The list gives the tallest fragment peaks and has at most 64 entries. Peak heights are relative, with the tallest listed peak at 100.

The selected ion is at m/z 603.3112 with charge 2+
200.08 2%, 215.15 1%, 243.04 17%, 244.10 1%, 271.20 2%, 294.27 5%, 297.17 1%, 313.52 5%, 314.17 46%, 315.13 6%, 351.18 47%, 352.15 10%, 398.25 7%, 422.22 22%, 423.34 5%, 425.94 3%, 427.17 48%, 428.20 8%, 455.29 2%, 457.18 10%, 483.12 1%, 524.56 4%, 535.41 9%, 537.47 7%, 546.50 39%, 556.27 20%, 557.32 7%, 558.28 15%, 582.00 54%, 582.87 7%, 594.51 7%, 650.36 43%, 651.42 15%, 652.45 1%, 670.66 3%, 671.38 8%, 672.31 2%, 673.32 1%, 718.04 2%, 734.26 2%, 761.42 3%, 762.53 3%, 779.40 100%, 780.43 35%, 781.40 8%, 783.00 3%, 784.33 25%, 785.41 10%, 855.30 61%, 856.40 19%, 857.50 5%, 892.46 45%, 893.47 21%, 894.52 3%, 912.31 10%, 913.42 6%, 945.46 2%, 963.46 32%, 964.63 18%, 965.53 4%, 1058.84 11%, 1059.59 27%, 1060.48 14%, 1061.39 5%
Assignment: (carb)-AQALEDLAGFK
Estimated confidence: 45%
Runners-up: (carb)-AQAIEDLAGFK (confidence 45%)
The sequence fits with Ile and with Leu.
Measured neutral mass: 1204.608 Da
Fragment assignments (first sequence): y2 at 294.27, y3 at 351.18, y4 at 422.22, y5 at 535.41, y6 at 650.36, y7 at 779.40, y8 at 892.46, y9 at 963.46, y10++ at 546.50, b2 at 243.04, b3 at 314.17, b4 at 427.17, b5 at 556.27, b6 at 671.38, b7 at 784.33, b8 at 855.30, b9 at 912.31, b10 at 1059.59, y7-H2O at 761.42, y9-H2O at 945.46, b3-NH3 at 297.17, a2 at 215.15, prec-H2O++ at 594.51, y3 M+1 at 352.15, y4 M+1 at 423.34, b4 M+1 at 428.20, b5 M+1 at 557.32, y6 M+1 at 651.42, b6 M+1 at 672.31, y7 M+1 at 780.43, b7 M+1 at 785.41, b8 M+1 at 856.40, y8 M+1 at 893.47, b9 M+1 at 913.42, y9 M+1 at 964.63, b10 M+1 at 1060.48

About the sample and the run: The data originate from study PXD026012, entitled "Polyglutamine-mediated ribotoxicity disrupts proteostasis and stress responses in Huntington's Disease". The study's record names Homo sapiens and Mus musculus. Polysome or detergent-resistant aggregate proteins precipitated with methanol-chloroform, reduced, alkylated and trypsin digested in urea. Peptides were separated by nanoLC on a C18 EASY-Spray column and analysed by data-dependent MS/MS on a Q Exactive Plus or Orbitrap Elite. The sample: method: CID, ion trap MS/MS peak list (MaxQuant). The proteins underwent trypsin digestion. Fragment masses are of low resolution, good to about 0.5 m/z.